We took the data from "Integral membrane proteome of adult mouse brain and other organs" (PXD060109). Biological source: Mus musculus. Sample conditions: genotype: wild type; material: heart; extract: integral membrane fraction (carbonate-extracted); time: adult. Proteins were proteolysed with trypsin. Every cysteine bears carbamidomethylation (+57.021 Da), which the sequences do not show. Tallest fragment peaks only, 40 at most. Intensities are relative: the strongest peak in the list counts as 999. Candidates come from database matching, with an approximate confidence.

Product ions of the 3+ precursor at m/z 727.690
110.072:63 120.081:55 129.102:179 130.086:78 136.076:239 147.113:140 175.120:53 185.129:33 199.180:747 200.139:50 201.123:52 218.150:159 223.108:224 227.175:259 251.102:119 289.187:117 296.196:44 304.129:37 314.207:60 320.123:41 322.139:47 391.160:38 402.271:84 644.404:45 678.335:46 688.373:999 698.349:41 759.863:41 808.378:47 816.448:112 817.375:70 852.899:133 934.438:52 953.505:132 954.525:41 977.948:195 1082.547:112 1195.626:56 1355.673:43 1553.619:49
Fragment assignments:
| m/z | ion |
|---|---|
| 147.113 | y1 |
| 218.150 | y2 |
| 289.187 | y3 |
| 402.271 | y4 |
| 644.404 | y6 |
| 816.448 | y8 |
| 953.505 | y9 |
| 1082.547 | y10 |
| 1195.626 | y11 |
| 1355.673 | y12 |
| 678.335 | y12++ |
| 759.863 | y13++ |
| 817.375 | y14++ |
| 852.899 | y15++ |
| 934.438 | y16++ |
| 977.948 | y17++ |
| 227.175 | b2 |
| 314.207 | b3 |
| 129.102 | y1-H2O |
| 130.086 | y1-NH3 |
| 200.139 | y2-H2O |
| 201.123 | y2-NH3 |
| 296.196 | b3-H2O |
| 199.180 | a2 |
| 185.129 | internal-LA |
| 223.108 | internal-SY-CO |
| 251.102 | internal-SY |
| 304.129 | internal-SYA-H2O |
| 322.139 | internal-SYA |
| 110.072 | H immonium |
| 136.076 | Y immonium |
First choice: LLSYAS[Formyl]YCIEHGDLELAAK
Confidence: 90%
Lower-ranked matches: n/a
Chemical formula: C97H149N23O32S; Calculated mass: 2180.0460 Da; Cleavages seen: 15 of 18; Source protein: MICOS complex subunit Mic60 (Immt, Q8CAQ8); Measured neutral mass: 2180.048 Da; Order not fixed by the main ion series: G12-D13, L14-E15